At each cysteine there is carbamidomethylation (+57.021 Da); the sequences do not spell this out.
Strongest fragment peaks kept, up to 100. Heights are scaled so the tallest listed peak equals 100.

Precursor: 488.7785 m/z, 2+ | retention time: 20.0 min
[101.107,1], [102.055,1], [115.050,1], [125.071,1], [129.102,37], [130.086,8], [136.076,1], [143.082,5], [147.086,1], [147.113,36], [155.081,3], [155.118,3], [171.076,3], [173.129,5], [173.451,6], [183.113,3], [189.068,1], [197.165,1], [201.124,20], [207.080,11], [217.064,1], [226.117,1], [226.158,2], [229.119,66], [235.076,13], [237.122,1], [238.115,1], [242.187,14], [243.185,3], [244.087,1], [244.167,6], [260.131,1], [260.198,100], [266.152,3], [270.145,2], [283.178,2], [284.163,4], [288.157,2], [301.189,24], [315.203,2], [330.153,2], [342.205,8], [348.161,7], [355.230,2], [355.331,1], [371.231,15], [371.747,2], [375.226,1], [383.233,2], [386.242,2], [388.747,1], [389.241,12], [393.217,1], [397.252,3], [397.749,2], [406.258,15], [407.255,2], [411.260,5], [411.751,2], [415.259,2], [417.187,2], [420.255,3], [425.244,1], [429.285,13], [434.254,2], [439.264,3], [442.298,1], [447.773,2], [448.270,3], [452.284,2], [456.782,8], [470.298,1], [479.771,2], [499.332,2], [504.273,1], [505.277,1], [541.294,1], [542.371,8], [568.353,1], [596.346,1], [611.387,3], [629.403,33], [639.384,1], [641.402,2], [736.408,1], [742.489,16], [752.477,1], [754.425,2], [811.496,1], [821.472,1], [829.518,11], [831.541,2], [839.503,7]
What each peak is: {"147.11": "y1 +K", "244.17": "y2 +P", "301.19": "y3 +G", "429.29": "y4 +K", "542.37": "y5 +I", "629.40": "y6 +S", "315.20": "y6 2+", "742.49": "y7 +L", "371.75": "y7 2+", "829.52": "y8 +S", "415.26": "y8 2+", "235.08": "b2 +M[Oxidation]S", "348.16": "b3 +L", "129.10": "y1-H2O", "130.09": "y1-NH3", "226.16": "y2-H2O", "283.18": "y3-H2O", "284.16": "y3-NH3", "611.39": "y6-H2O", "406.26": "y8-H2O 2+", "171.08": "b2-CH4SO", "217.06": "b2-H2O", "330.15": "b3-H2O", "417.19": "b4-H2O", "207.08": "a2", "456.78": "p-CH4SO 2+", "479.77": "p-H2O 2+", "270.15": "SLS-H2O internal", "288.16": "SLS internal", "386.24": "SIKG internal", "101.11": "K immonium"}
Candidate sequences:
#1 M[Oxidation]SLSIKGPK: 99%
Elemental formula: C42H77N11O13S
Monoisotopic mass: 975.5423 Da
Bonds covered: 8 of 8
Source protein: DNA-directed RNA polymerase subunit alpha (rpoA, Q8RE44)
Location: 99-107
Taxon: Fusobacterium nucleatum
Observed mass: 975.542 Da
Residues the ladder does not order: none

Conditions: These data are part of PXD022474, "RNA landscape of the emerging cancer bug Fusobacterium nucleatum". The specimen is from Fusobacterium nucleatum subsp. nucleatum ATCC 23726. Conditions of this sample: strain: ATCC 23726. Protease: trypsin. Tandem mass spectra were obtained on Orbitrap Fusion by means of HCD fragmentation.